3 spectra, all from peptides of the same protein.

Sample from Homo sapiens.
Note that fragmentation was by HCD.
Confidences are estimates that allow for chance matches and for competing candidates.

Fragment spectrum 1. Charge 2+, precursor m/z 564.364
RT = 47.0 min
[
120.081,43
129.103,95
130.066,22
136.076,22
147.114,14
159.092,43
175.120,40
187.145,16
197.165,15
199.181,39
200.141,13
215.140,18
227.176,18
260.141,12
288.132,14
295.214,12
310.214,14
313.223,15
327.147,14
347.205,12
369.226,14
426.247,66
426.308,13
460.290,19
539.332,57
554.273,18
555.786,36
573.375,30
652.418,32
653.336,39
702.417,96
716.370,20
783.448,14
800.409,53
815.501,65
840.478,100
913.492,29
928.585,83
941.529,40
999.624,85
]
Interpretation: KALIEILATR, 0.99
Peak annotations: y(1) at 175.120, b(2) at 200.141, b(3)-H2O at 295.214, b(3) at 313.223, y(3) at 347.205, b(4) at 426.308, y(4) at 460.290, y(5) at 573.375, y(6) at 702.417, y(7) at 815.501, y(8) at 928.585, y(9) at 999.624

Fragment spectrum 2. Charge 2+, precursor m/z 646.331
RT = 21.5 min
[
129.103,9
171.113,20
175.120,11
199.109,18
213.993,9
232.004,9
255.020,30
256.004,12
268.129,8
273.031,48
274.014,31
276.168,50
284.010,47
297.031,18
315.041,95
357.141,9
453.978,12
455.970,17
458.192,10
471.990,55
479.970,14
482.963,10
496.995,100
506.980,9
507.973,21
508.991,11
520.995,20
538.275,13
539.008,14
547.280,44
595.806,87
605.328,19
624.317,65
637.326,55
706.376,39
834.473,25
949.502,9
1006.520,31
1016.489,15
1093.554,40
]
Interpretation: TPSGDKTSLETR, 0.99
Peak annotations: a(2) at 171.113, y(1) at 175.120, b(2) at 199.109, b(3)-H2O at 268.129, y(2) at 276.168, int. PSGD at 357.141, b(5) at 458.192, y(10)-H2O^2+ at 538.275, y(10)^2+ at 547.280, y(11)^2+ at 595.806, y(5) at 605.328, parent-H2O^2+ at 637.326, y(6) at 706.376, y(7) at 834.473, y(8) at 949.502, y(9) at 1006.520, b(10) at 1016.489, y(10) at 1093.554

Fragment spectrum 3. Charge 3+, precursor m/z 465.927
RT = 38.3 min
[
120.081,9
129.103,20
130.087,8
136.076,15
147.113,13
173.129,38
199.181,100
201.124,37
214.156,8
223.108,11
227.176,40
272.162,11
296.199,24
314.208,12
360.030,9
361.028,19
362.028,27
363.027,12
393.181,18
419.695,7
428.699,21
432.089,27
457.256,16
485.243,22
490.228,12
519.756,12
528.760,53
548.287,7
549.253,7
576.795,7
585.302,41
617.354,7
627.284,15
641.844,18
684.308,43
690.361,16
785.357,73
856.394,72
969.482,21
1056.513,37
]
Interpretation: ILISLATGHREEG, 0.99
Peak annotations: int. IS-CO at 173.129, a(2) at 199.181, int. IS at 201.124, b(2) at 227.176, int. SLA at 272.162, int. LIS-H2O at 296.199, int. LIS at 314.208, y(7)^2+ at 393.181, y(8)-H2O^2+ at 419.695, y(8)^2+ at 428.699, y(9)^2+ at 485.243, y(4) at 490.228, y(10)-H2O^2+ at 519.756, y(10)^2+ at 528.760, y(11)^2+ at 585.302, y(5) at 627.284, y(12)^2+ at 641.844, y(6) at 684.308, y(7) at 785.357, y(8) at 856.394, y(9) at 969.482, y(10) at 1056.513

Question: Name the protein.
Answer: Annexin A6 (ANXA6, P08133).

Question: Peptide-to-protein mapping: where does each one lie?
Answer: KALIEILATR (456-465), ILISLATGHREEG (500-512), TPSGDKTSLETR (535-546).

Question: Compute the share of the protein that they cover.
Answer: The protein has 673 residues and they cover 35 of them (5%).